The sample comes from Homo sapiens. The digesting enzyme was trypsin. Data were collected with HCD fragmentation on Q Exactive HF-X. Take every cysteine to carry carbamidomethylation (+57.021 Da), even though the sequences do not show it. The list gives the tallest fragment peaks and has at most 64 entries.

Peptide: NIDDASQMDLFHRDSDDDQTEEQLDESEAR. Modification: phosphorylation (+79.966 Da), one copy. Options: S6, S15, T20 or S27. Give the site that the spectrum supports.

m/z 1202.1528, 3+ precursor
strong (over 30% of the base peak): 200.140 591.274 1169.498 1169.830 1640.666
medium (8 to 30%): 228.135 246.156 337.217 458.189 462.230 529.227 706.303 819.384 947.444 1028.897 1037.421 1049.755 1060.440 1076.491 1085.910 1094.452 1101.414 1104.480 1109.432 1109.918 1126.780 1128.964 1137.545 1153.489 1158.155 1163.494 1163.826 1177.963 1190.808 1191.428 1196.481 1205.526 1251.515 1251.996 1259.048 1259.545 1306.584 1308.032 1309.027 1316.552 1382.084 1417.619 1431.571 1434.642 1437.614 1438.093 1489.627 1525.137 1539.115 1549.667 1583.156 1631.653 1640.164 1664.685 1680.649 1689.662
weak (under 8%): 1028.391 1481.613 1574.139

The modification is placed on S15, which gives NIDDASQMDLFHRDS[Phospho]DDDQTEEQLDESEAR. Ion evidence (y11 at 1306.584, y12 at 1434.642 and y13 at 1549.667) fits S15, not T20. The evidence from y18++ at 1109.432, y19++ at 1177.963 and y21++ at 1308.032 fits S15 and not S6. S15 fits y5 at 591.274, y9 at 1076.491 and y12 at 1434.642; the alternative, S27, fails to.

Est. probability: 99%
Ion assignments:
  200.140 a2
  228.135 b2
  246.156 y2
  458.189 b4
  462.230 y4
  529.227 b5
  591.274 y5
  706.303 y6
  819.384 y7
  947.444 y8
  1028.391 b17++
  1028.897 b17++ iso1
  1060.440 y18-H3PO4++
  1076.491 y9
  1085.910 b18++
  1109.432 y18++
  1128.964 y19-H3PO4++
  1169.498 precursor-H3PO4+++
  1169.830 precursor-H3PO4+++ iso1
  1177.963 y19++
  1196.481 precursor-NH3+++
  1205.526 y10
  1259.048 y21-H3PO4++
  1259.545 y21-H3PO4++ iso1
  1306.584 y11
  1308.032 y21++
  1316.552 y22-H3PO4++
  1382.084 y23-H3PO4++
  1417.619 y12-NH3
  1434.642 y12
  1489.627 y25-H3PO4++
  1525.137 y26-H3PO4++
  1549.667 y13
  1574.139 y26++
  1631.653 y27++
  1640.164 y28-H3PO4++
  1640.666 y28-H3PO4++ iso1
  1664.685 y14
  1680.649 y28-NH3++